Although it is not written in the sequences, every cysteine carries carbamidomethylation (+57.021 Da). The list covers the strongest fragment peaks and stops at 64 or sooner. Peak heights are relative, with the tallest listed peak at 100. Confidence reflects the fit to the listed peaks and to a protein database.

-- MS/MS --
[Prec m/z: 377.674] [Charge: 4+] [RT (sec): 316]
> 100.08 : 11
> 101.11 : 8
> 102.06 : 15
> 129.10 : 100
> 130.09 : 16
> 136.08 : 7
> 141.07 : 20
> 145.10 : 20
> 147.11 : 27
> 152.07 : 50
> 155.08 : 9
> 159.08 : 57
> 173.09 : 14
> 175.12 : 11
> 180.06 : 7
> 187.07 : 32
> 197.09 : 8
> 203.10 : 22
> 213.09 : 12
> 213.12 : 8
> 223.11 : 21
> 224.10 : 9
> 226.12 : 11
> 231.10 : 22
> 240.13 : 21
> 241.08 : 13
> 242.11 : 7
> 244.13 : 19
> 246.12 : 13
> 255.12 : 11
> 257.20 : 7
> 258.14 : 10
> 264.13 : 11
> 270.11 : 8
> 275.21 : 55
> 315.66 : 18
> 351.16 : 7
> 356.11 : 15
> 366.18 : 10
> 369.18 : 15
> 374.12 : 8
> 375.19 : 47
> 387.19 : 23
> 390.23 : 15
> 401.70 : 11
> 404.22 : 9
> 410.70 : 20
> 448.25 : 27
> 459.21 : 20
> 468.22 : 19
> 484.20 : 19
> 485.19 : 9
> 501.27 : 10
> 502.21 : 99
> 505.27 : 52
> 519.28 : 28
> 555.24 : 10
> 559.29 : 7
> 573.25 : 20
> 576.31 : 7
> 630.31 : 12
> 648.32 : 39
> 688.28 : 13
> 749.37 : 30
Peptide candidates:
- KEEDADATEEDKK (very strong)
Molecular formula: C60H98N16O29
Calculated monoisotopic mass: 1506.6686 Da
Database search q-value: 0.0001
Protein match: 40S ribosomal protein S8 (AXG93_4343s1180, A0A176VVF4)
Location: 133-145
Identified fragments:
y1	147.11
y2	275.21
y3	390.23
y4	519.28
y5	648.32
y6	749.37
y6++	375.19
y7++	410.70
y8++	468.22
b2	258.14
b3	387.19
b4	502.21
b5	573.25
b6	688.28
y1-H2O	129.10
y1-NH3	130.09
y2-H2O	257.20
y4-H2O	501.27
y5-H2O	630.31
y5-H2O++	315.66
y6-H2O++	366.18
y7-H2O++	401.70
y8-H2O++	459.21
b2-H2O	240.13
b3-H2O	369.18
b4-H2O	484.20
b5-H2O	555.24
a1	101.11
int. AT-CO	145.10
int. AT-H2O	155.08
int. DA-CO	159.08
int. AT	173.09
int. DA	187.07
int. TE-CO	203.10
int. TE-H2O	213.09
int. TE	231.10
int. DK	244.13
int. EED-H2O	356.11
int. EED	374.12
immonium E	102.06

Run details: The sample was obtained from Marchantia polymorpha. The sample: run type: fraction series; material: thallus with rhizoids; pooled conditions: Tak-1, Tak-2, Mpfer-1, Mpmri-1; extract: strong cation exchange fractionation; fraction: SCX fraction 5. Proteins were digested with trypsin. Which instrument and fragmentation? Q Exactive Plus and HCD.